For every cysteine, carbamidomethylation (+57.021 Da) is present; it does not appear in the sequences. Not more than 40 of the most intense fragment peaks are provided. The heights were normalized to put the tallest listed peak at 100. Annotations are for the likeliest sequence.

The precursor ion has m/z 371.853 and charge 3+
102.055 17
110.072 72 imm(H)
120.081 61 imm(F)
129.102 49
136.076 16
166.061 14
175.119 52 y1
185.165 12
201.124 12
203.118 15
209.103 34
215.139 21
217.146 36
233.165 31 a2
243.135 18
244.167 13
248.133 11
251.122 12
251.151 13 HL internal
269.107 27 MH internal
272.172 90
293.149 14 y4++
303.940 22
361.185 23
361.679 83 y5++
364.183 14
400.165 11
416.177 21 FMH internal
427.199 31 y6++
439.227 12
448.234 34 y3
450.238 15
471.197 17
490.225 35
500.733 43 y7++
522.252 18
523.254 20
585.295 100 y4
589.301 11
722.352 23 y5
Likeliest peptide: IFMHHLCR
Est. probability: 99%
Modified residues: only the fixed ones
Theoretical neutral mass: 1112.5372 Da
Bonds covered: 6 of 7
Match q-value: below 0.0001
Protein: Myb-binding protein 1A (Mybbp1a, Q7TPV4)

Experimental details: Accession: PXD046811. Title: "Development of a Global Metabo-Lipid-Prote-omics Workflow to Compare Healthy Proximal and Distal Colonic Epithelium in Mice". Organism(s): Mus musculus. Conditions of this sample: genotype: wild type; health: healthy. Proteins were proteolysed with trypsin. These are HCD spectra acquired on Q Exactive HF-X.